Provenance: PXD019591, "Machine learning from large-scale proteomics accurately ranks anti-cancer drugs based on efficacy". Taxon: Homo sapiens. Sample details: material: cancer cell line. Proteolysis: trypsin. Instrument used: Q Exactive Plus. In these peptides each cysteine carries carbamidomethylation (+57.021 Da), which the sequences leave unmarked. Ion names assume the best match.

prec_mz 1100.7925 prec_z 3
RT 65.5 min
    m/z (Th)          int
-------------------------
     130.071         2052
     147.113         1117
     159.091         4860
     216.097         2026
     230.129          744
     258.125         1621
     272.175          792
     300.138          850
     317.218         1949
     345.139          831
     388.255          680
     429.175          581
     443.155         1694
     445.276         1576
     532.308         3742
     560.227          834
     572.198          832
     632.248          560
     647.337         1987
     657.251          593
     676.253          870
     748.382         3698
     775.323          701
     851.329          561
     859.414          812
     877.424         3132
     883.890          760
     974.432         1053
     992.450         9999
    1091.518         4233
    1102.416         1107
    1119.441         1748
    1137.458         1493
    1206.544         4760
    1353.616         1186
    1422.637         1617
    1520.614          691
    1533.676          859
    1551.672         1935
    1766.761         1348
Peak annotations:
- 147.113: y1
- 159.091: W immonium
- 216.097: int SQ
- 230.129: a2
- 258.125: b2
- 317.218: y3
- 345.139: int SQE
- 388.255: y4
- 445.276: y5
- 532.308: y6
- 632.248: b5-17
- 647.337: y7
- 748.382: y8
- 851.329: b7
- 859.414: y9-18
- 877.424: y9
- 883.890: y17-98^2+
- 974.432: y10-18
- 992.450: y10
- 1091.518: y11
- 1119.441: b11-18
- 1137.458: b11
- 1206.544: y12
- 1353.616: y13
- 1422.637: y14-98
- 1520.614: y14
- 1551.672: y15-98
- 1766.761: y17-98
Peptide: WAYNNSDGGTAWISQES[Phospho]FDVDETDSGAGLK
Confidence: high
Molecular formula: C139H199N36O56P | Error: -0.3 ppm | Intensity explained: 84% | Cleavages seen: 16 of 29 | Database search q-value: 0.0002 | From protein: DNA fragmentation factor subunit alpha (DFFA, O00273) | Residues: 94-123 | Species: Homo sapiens | Observed mass: 3299.356 Da